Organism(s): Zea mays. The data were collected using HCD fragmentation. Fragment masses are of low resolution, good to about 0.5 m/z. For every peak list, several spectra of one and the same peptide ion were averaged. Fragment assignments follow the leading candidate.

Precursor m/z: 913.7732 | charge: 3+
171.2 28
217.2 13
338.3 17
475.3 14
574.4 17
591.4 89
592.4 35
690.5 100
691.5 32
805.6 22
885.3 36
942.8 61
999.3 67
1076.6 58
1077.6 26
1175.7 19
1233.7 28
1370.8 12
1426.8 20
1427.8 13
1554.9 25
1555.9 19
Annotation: y2 (338.3) | y5 (591.4) | y6 (690.5) | y7 (805.6) | y10 (1076.6) | y11 (1175.7) | y14 (1426.8) | y16 (1554.9) | y18 2+ (885.3) | y19 2+ (942.8) | y20 2+ (999.3) | b13 (1370.8) | y5-NH3 (574.4) | b2-H2O (217.2) | y5 isotope (592.4) | y6 isotope (691.5) | y10 isotope (1077.6) | y14 isotope (1427.8) | y16 isotope (1555.9)
Candidates, best first:
#1 AYFPTYLDDVGAGHGVGDVDVPGVYR	high
Chemical formula: C125H179N31O39
Calculated mass: 2738.2976 Da
Explained intensity: 91%